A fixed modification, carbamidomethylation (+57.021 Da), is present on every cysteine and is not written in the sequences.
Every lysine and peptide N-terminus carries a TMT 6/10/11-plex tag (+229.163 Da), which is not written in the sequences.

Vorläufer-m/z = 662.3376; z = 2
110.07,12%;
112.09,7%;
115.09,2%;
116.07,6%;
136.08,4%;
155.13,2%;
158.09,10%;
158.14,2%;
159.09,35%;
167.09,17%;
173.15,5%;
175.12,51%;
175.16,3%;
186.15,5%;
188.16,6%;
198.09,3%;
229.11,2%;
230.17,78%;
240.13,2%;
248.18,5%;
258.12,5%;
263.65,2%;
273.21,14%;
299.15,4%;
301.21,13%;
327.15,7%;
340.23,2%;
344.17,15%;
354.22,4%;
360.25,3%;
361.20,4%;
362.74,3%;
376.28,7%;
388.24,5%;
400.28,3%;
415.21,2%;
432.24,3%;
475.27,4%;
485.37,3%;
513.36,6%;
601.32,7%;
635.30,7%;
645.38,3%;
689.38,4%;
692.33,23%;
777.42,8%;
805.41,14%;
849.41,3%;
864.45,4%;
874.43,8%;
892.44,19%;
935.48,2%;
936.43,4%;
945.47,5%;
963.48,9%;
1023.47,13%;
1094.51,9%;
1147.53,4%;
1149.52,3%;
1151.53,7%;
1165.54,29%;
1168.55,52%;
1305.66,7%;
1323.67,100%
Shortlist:
#1 ASSCGLSAWR - 0.99
Calculated monoisotopic mass: 1322.6604 Da | Explained intensity: 66% | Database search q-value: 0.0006 | From protein: NBAS subunit of NRZ tethering complex (NBAS, A2RRP1) | Residues: 266-275 | Organism: Homo sapiens
Marked peaks: 112.09: R-NH3 immonium | 158.09: y1-NH3 | 159.09: W immonium | 175.12: y1 | 230.17: cleaved tag | 273.21: a1 | 301.21: b1 | 344.17: y2-NH3 | 360.25: a2 | 361.20: y2 | 388.24: b2 | 415.21: y3-NH3 | 432.24: y3 | 475.27: b3 | 635.30: b4 | 689.38: y6 | 692.33: b5 | 777.42: a6 | 805.41: b6 | 849.41: y7 | 864.45: a7 | 874.43: b7-H2O | 892.44: b7 | 935.48: a8 | 936.43: y8 | 945.47: b8-H2O | 963.48: b8 | 1023.47: y9 | 1323.67: p

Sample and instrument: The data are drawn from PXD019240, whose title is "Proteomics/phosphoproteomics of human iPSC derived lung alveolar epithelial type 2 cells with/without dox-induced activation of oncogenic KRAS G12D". The analysed material came from Homo sapiens. Sample conditions: strain: iPSC line with NKX2-1 GFP and SFTPC tdTomato reporters; material: iPSC-derived alveolar epithelial type 2 cells; genotype: doxycycline-inducible KRAS G12D in AAVS1; extract: whole proteome; tmt mix: doxycycline vs vehicle. Protein digestion was performed with trypsin. What were the spectra measured on? Q Exactive HF-X. Charge deconvolution was applied to those fragments whose charge was readable.